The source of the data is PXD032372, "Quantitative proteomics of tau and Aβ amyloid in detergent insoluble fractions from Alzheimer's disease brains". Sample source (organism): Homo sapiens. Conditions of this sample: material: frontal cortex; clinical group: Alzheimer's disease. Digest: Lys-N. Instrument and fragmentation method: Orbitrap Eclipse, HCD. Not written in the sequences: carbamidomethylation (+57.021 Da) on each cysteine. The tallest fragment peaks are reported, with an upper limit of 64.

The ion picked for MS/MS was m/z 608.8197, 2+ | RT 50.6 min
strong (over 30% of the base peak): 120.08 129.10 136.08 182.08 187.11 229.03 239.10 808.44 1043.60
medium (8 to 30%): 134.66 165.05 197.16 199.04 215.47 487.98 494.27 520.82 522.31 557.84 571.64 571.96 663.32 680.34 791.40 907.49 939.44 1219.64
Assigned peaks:
m/z 182.08: y1
m/z 239.10: y2
m/z 494.27: b4
m/z 808.44: b7
m/z 907.49: b8
m/z 791.40: b7-NH3
m/z 136.08: imm. Y
Best candidate: KHLDLSNVAGY
Confidence: high
Other possibilities: n/a
Calculated monoisotopic mass: 1215.6248 Da
Precursor error: +0.0 ppm
Matched intensity: 28%
Bond coverage: 5 of 10
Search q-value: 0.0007
From protein: Protein kinase C and casein kinase substrate in neurons protein 2 (PACSIN2, Q9UNF0)
Order not fixed by the main ion series: K1-D4, L5-N7